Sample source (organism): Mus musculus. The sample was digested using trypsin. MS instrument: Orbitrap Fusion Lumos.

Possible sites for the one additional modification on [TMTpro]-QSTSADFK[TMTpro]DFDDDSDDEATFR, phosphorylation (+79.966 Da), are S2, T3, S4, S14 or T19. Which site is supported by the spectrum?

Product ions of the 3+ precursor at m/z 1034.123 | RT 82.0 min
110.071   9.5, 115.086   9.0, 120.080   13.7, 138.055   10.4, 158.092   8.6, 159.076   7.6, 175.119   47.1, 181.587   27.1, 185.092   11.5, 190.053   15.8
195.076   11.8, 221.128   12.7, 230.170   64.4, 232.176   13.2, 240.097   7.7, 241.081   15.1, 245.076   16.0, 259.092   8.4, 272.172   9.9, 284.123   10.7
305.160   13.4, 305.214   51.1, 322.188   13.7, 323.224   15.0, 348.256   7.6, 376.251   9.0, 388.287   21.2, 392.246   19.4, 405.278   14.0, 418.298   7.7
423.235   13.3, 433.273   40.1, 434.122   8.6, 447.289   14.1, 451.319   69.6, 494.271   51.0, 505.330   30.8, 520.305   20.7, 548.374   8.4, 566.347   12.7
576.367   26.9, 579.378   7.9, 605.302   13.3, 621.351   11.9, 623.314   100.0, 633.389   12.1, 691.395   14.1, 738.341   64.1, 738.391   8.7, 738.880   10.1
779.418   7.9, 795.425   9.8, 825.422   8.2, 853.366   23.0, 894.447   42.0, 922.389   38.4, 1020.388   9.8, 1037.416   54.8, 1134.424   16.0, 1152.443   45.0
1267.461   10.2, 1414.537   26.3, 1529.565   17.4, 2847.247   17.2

It is on S14, making the peptide [TMTpro]-QSTSADFK[TMTpro]DFDDDS[Phospho]DDEATFR. Placement on S14 fits y4 at 494.271, y5 at 623.314 and y6 at 738.341; placement on T19 does not. Modification at S14 explains b5 at 779.418 and b6 at 894.447; modification at S4 does not. Ion(s) b3 at 621.351, b5 at 779.418 and b6 at 894.447: match for S14, no match for T3.

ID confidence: 99%
Peak annotations: y1 175.12, y2 322.19, y3 423.24, y4 494.27, y5 623.31, y6 738.34, y7 853.37, b1 433.27, b2 520.31, b3 621.35, b5 779.42, b6 894.45, y1-NH3 158.09, y2-NH3 305.16, y5-H2O 605.30, y8-H3PO4 922.39, y9-H3PO4 1037.42, y10-H3PO4 1152.44, y11-H3PO4 1267.46, y12-H3PO4 1414.54, y13-H3PO4 1529.57, a1 405.28, int SA 159.08, int DE 245.08, immonium F 120.08, cleaved tag 305.21